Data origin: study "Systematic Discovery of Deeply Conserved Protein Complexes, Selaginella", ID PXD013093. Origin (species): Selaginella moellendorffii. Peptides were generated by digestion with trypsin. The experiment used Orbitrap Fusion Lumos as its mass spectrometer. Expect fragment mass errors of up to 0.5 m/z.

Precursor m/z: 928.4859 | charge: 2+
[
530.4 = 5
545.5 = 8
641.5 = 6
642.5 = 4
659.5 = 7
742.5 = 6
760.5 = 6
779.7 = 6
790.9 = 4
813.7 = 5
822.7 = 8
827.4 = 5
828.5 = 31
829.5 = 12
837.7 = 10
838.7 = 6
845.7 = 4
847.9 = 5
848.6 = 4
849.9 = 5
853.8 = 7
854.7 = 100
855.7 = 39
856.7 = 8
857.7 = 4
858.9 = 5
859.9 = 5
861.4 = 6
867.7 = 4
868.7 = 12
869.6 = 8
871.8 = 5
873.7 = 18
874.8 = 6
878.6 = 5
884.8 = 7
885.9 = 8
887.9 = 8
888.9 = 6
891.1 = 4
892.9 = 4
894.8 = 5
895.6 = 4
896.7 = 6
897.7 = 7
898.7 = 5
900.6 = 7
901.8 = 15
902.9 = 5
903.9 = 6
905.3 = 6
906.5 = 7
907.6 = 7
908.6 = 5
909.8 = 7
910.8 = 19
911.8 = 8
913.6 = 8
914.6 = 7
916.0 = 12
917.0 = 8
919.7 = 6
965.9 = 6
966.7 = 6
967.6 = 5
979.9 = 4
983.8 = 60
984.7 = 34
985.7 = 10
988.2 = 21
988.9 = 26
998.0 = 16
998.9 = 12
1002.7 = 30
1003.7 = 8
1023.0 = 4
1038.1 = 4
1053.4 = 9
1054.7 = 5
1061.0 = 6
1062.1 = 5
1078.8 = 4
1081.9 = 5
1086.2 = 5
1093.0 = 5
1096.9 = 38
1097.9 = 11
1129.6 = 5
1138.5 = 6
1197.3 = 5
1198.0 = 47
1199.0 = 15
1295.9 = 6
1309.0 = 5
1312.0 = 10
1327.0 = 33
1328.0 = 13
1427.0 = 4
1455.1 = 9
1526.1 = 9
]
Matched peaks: 545.5 y5, 854.7 y8, 983.8 y9, 1096.9 y10, 1198.0 y11, 1327.0 y12, 1455.1 y13, 1526.1 y14, 530.4 b6, 659.5 b7, 760.5 b8, 873.7 b9, 1002.7 b10, 1312.0 b13, 1427.0 b14, 837.7 y8-NH3, 965.9 y9-H2O, 1078.8 y10-H2O, 1309.0 y12-H2O, 641.5 b7-H2O, 742.5 b8-H2O, 845.7 a9, 838.7 y8-NH3+i, 855.7 y8+i, 874.8 b9+i, 984.7 y9+i, 1003.7 b10+i, 1097.9 y10+i, 1199.0 y11+i, 1328.0 y12+i
Top candidate: TGGDAQETLEPLVDVALK, firm, 99%
PTMs: none
Calculated monoisotopic mass: 1854.9575 Da
Error: -0.1 ppm
Residues the ladder does not order: T1-D4, P11-V13, V15-K18